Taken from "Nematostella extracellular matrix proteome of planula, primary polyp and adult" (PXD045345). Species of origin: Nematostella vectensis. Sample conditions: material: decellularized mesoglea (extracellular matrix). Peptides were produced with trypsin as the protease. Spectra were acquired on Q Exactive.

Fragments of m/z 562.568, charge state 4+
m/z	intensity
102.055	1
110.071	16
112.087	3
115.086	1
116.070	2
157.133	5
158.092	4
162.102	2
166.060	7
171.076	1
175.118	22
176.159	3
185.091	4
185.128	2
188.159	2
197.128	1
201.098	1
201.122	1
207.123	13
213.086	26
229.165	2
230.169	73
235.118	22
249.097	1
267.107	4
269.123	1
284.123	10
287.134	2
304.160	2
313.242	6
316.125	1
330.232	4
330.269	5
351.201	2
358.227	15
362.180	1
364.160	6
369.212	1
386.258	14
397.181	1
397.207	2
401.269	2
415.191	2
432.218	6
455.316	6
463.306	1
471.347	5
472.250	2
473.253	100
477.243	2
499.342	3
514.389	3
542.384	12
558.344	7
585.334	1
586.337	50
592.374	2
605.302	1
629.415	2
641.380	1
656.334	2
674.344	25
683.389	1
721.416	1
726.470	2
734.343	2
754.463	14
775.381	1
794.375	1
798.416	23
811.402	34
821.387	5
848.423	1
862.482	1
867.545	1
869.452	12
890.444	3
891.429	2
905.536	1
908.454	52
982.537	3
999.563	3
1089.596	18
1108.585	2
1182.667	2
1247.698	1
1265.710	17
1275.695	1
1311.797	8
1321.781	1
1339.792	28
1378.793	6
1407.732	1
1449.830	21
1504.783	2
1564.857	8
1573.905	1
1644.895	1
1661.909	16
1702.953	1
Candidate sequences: {"(+229.16)-QDLPDALK(+229.16)PHEIQER": "99%"}
Modified residues: a TMT 6/10/11-plex tag on the N-terminus and a TMT 6/10/11-plex tag on K8
Calculated mass: 2246.2425 Da
Backbone bonds with an ion: 14 of 14
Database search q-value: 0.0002
From protein: ADP-ribosylation factor 6 (NEMVEDRAFT_v1g236955, A7S616)
Position in protein: 124-138
Organism: Nematostella vectensis
Order taken from the database: none
Fragment matches:
ion	m/z
y1	175.118
y2	304.160
y3	432.218
y5	674.344
y6	811.402
y7	908.454
y8	1265.710
y9	1378.793
y10	1449.830
y11	1564.857
y12	1661.909
b1	358.227
b2	473.253
b3	586.337
b4	683.389
b5	798.416
b6	869.452
b7	982.537
b8	1339.792
b10	1573.905
b11	1702.953
y1-NH3	158.092
y2-NH3	287.134
y3-NH3	415.191
y5-H2O	656.334
y6-NH3	794.375
y7-H2O	890.444
y7-NH3	891.429
y8-H2O	1247.698
y12-NH3	1644.895
b8-H2O	1321.781
a1	330.232
a3	558.344
a8	1311.797
internal AL-CO	157.133
internal PD-CO	185.091
internal AL	185.128
internal PH-CO	207.123
internal PD	213.086
internal PH	235.118
internal HE-H2O	249.097
internal HE	267.107
internal PDA	284.123
internal PHE	364.160
internal LPDA	397.207
internal K(+229.16)P	455.316
internal LK(+229.16)	471.347
internal PHEI	477.243
internal ALK(+229.16)	542.384
internal K(+229.16)PH	592.374
internal PHEIQ	605.302
internal K(+229.16)PHE	721.416
internal PHEIQE	734.343
internal PDALK(+229.16)	754.463
E immonium	102.055
H immonium	110.071
R-NH3 immonium	112.087
cleaved tag	230.169